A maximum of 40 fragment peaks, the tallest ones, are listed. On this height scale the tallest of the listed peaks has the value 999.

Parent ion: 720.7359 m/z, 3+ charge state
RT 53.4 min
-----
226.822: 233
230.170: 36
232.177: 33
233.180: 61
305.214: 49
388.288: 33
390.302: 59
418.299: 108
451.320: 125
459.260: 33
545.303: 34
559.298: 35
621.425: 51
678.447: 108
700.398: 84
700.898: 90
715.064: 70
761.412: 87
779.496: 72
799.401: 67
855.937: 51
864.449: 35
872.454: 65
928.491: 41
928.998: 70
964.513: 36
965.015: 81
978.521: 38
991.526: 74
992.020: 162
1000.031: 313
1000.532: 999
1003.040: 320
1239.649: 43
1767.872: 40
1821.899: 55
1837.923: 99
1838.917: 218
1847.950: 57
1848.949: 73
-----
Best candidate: [TMTpro]-IGNGDRAETYTGGLK[TMTpro] (secure)
Modified residues: a TMTpro tag on the N-terminus and a TMTpro tag on K15; Molecular formula: C81[13C]14H156N22[15N]4O30; Calculated mass: 2159.1832 Da; Intensity explained: 22%; Bond coverage: 8 of 14; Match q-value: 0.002; Precursor neutral mass: 2159.186 Da; Cleavage: one end was not made by the enzyme; Residues whose order the peaks leave open: G2-D5, A7-E8, T9-Y10, G13-L14
Fragment assignments:
mz,ion
305.214,intact tag
390.302,a1
418.299,b1
451.320,y1
459.260,b6^2
559.298,b8^2
621.425,y3
678.447,y4
700.398,y10^2
700.898,y10^2 isotope
715.064,p-NH3^3
761.412,b5
779.496,y5

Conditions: Peptides were generated by digestion with trypsin. MS instrument: Orbitrap Fusion Lumos.